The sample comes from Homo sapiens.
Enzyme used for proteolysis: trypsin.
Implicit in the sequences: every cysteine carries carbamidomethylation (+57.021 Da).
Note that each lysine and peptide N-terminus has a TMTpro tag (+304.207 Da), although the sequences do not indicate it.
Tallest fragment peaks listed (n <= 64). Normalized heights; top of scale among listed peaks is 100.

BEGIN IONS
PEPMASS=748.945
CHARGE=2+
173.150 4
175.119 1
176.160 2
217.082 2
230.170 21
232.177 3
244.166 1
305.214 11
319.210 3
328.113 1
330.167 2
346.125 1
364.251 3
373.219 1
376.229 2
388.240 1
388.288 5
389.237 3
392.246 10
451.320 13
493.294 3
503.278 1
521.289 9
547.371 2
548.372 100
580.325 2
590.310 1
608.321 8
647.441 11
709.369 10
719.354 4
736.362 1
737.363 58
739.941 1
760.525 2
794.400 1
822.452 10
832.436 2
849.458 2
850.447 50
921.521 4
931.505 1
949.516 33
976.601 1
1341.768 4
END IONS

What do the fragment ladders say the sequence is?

With m/z 748.945 and charge 2+, the precursor has a neutral mass of 1495.875 Da.

The y series goes from the C-terminus, and its starting value is water plus a proton (19.018):
y1 451.320: +432.302 = K(+304.21)
y2 548.372: +97.052 = P
y3 647.441: +99.069 = V
y4 760.525: +113.084 = L/I
y6 976.601: +216.076 = a gap that fits D + T, or E + S (order open)
Gap from the last y ion to MH+: 520.28 = a gap that fits D + T, or E + S, after taking off the terminal +304.21 (order open)

Starting from a proton (1.007), the b series reads from the N-terminus:
b1 392.246: +391.239 = S with the terminal +304.21
b2 521.289: +129.043 = E
b3 608.321: +87.032 = S
b4 737.363: +129.042 = E
b5 850.447: +113.084 = L/I
b6 949.516: +99.069 = V
Whole peptide (MH+, less water) minus the last b ion: 529.36 = a gap that fits K(+304.21) + P (order open)

The matching sequence is SESEIVPK, which has a calculated mass of 1495.874 Da. These steps cannot tell L from I.

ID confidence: 99%
Annotation: 548.372 (y2), 737.363 (b4), 850.447 (b5), 949.516 (b6), 451.320 (y1), 647.441 (y3), 305.214 (cleaved tag), 822.452 (a5), 709.369 (a4), 392.246 (b1), 521.289 (b2), 608.321 (b3), 921.521 (a6), 719.354 (b4-H2O), 493.294 (a2), 364.251 (a1), 832.436 (b5-H2O), 760.525 (y4), 580.325 (a3), 330.167 (int. SEI), 217.082 (int. ES), 931.505 (b6-H2O), 976.601 (y6), 503.278 (b2-H2O), 590.310 (b3-H2O), 739.941 (prec-H2O²⁺), 346.125 (int. ESE), 328.113 (int. ESE-H2O)